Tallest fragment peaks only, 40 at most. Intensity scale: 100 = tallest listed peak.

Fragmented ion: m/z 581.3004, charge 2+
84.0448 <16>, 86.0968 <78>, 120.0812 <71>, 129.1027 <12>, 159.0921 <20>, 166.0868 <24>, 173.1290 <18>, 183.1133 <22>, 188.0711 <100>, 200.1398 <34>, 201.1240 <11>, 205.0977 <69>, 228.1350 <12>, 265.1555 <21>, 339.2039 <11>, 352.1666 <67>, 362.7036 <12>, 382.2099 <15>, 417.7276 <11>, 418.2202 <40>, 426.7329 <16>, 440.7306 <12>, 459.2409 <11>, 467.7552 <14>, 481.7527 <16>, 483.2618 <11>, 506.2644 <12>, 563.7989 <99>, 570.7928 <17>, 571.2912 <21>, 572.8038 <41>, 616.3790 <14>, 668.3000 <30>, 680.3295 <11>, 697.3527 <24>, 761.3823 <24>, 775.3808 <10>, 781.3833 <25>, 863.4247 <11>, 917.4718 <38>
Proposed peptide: IDSPVNAIFW
Certainty: 75%
Other possibilities: n/a
Observed mass: 1160.586 Da
Identified fragments: 86.0968 (immonium L/I); 120.0812 (immonium F); 159.0921 (immonium W); 201.1240 (a2); 205.0977 (y1); 352.1666 (y2); 382.2099 (int(PVNA)); 680.3295 (b7-NH3); 697.3527 (b7)

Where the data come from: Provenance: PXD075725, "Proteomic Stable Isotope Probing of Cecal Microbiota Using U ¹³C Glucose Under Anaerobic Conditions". Recorded for this sample: organism: mouse cecal microbiota; treatment: 100% U-13C glucose labelling; medium: deoxygenated M9 medium with 0.3 g/L sodium thioglycolate; setting: anaerobic incubation. Enzyme: trypsin. Mass spectrometer: Orbitrap Fusion Lumos. Fragmentation method: HCD.